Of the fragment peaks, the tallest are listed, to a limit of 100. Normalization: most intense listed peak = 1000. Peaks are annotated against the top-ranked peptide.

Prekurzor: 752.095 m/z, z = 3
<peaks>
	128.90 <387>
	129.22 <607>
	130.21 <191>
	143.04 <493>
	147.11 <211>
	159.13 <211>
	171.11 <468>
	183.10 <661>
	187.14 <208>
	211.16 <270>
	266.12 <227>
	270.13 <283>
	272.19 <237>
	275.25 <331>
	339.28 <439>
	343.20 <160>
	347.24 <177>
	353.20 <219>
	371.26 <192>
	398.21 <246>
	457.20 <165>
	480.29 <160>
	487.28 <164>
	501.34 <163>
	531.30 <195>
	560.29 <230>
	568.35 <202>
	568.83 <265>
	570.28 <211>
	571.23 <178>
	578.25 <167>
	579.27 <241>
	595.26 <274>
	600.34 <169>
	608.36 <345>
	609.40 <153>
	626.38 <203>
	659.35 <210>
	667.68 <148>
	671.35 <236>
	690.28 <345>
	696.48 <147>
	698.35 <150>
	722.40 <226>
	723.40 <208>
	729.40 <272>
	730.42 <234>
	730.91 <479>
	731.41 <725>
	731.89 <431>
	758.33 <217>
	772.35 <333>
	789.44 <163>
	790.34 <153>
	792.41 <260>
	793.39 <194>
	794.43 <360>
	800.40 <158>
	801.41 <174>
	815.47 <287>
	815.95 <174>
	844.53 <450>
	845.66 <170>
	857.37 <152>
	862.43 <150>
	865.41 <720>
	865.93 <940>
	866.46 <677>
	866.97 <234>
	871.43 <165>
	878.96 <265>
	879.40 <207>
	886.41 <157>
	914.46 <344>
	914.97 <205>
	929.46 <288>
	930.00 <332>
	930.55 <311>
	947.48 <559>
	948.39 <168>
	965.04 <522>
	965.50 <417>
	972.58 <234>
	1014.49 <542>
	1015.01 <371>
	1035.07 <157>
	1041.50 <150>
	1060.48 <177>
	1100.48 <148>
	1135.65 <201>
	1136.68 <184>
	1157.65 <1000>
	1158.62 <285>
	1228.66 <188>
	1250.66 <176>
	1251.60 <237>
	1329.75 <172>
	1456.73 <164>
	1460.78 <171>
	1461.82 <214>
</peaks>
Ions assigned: 147.11 -> y1 | 275.25 -> y2 | 501.34 -> y4 | 729.40 -> y6 | 844.53 -> y7 | 972.58 -> y8 | 1135.65 -> y9 | 568.35 -> y9++ | 1250.66 -> y10 | 1460.78 -> y12 | 731.41 -> y12++ | 865.93 -> y15++ | 930.00 -> y16++ | 1035.07 -> y18++ | 690.28 -> y18+++ | 187.14 -> b2 | 794.43 -> b8 | 560.29 -> b11++ | 371.26 -> y3-NH3 | 266.12 -> b3-H2O | 159.13 -> a2 | 845.66 -> y7 13C
Candidates:
1. VSPIKPGDPIDYKDVELLKK | very strong, 99%
Intensity explained: 23%
Bonds covered: 12 of 19
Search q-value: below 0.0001
Neutral mass: 2253.263 Da
Stretches of unproven order: V1-S2, P3-I4, P6-D8, P9-I10, V15-E16

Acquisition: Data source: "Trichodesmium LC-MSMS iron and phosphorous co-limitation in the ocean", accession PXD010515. organism=Trichodesmium erythraeum IMS101. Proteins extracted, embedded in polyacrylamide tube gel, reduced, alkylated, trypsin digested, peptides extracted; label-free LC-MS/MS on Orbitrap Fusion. The sample: strain: IMS101. Digestion was done with trypsin. The instrument was Orbitrap Fusion. Fragment tolerance: 0.5 m/z.